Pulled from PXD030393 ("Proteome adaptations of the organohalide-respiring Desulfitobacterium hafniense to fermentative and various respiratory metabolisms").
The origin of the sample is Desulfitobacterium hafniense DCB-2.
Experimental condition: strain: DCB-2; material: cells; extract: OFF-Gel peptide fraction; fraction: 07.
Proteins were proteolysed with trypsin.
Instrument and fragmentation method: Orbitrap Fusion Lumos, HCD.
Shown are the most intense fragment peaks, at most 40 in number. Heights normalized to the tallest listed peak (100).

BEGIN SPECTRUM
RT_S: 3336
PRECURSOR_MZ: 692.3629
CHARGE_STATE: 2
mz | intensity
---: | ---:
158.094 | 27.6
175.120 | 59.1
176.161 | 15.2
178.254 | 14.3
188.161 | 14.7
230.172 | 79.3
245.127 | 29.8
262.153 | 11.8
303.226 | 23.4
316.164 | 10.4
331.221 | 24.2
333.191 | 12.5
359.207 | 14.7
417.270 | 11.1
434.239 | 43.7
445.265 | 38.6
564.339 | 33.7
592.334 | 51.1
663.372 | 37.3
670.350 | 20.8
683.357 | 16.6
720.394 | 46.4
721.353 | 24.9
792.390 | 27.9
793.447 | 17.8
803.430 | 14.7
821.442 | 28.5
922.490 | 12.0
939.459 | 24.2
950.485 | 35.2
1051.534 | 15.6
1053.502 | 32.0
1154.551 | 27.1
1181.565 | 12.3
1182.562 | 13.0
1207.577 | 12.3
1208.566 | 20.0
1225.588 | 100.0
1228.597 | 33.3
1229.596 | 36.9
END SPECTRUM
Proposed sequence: [+229.1629]-TNFAGTETASR
Chance of being right: 99%
Close rivals: none found
PTMs: a TMT 6/10/11-plex tag on the N-terminus
Calculated mass: 1382.6993 Da
Intensity explained: 70%
Bond coverage: 10 of 10
From protein: Zinc finger CDGSH-type domain protein (Dhaf_0591, B8FV11)
Residues the ladder does not order: none
Fragment ions: 175.120 y(1), 262.153 y(2), 333.191 y(3), 434.239 y(4), 721.353 y(7), 792.390 y(8), 939.459 y(9), 1053.502 y(10), 331.221 b(1), 445.265 b(2), 592.334 b(3), 663.372 b(4), 720.394 b(5), 821.442 b(6), 950.485 b(7), 1051.534 b(8), 158.094 y(1)-NH3, 245.127 y(2)-NH3, 316.164 y(3)-NH3, 803.430 b(6)-H2O, 303.226 a(1), 417.270 a(2), 564.339 a(3), 793.447 a(6), 922.490 a(7), 683.357 precursor-H2O++, 230.172 tag ion